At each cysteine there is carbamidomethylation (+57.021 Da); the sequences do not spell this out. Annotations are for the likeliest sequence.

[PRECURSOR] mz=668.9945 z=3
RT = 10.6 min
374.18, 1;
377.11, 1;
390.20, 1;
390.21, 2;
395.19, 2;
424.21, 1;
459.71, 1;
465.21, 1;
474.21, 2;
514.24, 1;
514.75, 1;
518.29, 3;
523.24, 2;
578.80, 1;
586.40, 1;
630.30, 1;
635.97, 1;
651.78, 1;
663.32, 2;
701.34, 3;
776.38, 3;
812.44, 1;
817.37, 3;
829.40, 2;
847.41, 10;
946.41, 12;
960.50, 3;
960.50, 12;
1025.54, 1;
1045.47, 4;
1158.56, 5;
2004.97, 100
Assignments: 390.20 [y3 +NEK]; 518.29 [y4 +K]; 776.38 [y6 +EE]; 847.41 [y7 +A]; 424.21 [y7(2+)]; 960.50 [y8 +L]; 817.37 [b7]; 946.41 [b8 +E]; 1045.47 [b9 +V]; 523.24 [b9(2+)]; 1158.56 [b10 +L]; 829.40 [y7-18]; 514.24 [b9-18(2+)]; 663.32 [precursor-17(3+)]; 2004.97 [precursor]
Proposed peptides: {"LREDSTDEVLAEEKNEK": "fairly confident"}
Calculated mass: 2003.9647 Da
Matched intensity: 82%
Measured neutral mass: 2003.962 Da

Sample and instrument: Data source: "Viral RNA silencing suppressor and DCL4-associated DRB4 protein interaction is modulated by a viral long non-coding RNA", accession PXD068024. In terms of species, the sample is from Nicotiana benthamiana. Sample details: material: leaf; treatment: TurboID-EYFP-p14 (bait); extract: streptavidin enrichment of biotinylated proteins; dose: 200 µM biotin; time: 40 h post-infiltration plus 6 h biotin; method: timsTOF Pro 2, DDA. Protease: trypsin.